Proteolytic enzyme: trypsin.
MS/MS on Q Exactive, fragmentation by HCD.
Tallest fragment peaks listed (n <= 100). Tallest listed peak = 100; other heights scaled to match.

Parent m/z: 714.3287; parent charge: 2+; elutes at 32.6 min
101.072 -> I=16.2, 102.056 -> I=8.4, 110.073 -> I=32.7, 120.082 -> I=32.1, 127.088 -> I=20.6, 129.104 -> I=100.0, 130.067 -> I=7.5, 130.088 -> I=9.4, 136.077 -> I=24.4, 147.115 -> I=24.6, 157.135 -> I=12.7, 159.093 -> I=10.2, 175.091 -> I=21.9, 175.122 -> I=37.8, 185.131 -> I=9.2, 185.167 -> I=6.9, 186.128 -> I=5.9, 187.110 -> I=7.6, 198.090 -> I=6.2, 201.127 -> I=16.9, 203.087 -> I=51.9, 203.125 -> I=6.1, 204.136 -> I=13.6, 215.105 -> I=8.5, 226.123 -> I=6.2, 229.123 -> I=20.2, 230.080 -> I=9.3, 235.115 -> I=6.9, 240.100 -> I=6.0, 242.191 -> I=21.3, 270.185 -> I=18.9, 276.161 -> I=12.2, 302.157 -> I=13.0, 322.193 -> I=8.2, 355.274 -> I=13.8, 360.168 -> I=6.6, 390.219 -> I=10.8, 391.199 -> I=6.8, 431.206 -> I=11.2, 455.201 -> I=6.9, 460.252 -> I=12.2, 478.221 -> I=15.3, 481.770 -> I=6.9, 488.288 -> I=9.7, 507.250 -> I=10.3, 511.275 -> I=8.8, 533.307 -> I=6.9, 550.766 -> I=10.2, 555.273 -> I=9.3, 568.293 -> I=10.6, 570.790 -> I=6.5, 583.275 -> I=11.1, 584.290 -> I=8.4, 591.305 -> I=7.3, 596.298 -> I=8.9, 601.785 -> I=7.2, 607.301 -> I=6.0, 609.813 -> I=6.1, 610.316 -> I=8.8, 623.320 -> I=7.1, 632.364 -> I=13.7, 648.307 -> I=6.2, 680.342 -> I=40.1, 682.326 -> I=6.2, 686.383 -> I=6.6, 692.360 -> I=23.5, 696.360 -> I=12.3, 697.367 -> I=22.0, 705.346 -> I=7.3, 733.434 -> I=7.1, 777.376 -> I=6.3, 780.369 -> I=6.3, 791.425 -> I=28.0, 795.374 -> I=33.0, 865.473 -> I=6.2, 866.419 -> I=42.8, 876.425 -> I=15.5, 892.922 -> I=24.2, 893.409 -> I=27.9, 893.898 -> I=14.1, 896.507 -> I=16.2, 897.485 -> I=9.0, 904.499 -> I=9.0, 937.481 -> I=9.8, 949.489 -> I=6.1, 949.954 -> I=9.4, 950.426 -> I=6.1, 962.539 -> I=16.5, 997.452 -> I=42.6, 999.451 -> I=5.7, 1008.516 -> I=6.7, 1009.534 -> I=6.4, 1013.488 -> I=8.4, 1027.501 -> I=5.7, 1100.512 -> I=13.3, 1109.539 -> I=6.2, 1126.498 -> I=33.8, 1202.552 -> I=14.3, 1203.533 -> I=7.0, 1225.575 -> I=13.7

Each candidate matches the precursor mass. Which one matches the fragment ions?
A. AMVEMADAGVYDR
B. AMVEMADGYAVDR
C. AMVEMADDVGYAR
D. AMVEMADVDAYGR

AMVEMADGYAVDR, choice B. Ion matches (b and y): 8 for A, 10 for B, 8 for C and 8 for D.

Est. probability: 0.99
Ions assigned: 203.087 = b2+; 866.419 = y8+; 997.452 = y9+; 680.342 = y6+; 175.122 = y1+; 1126.498 = y10+; 795.374 = y7+; 136.077 = immonium Y; 175.091 = a2+; 1225.575 = y11+; 302.157 = b3+; 460.252 = y4+; 431.206 = b4+; 102.056 = immonium E; 623.320 = y5+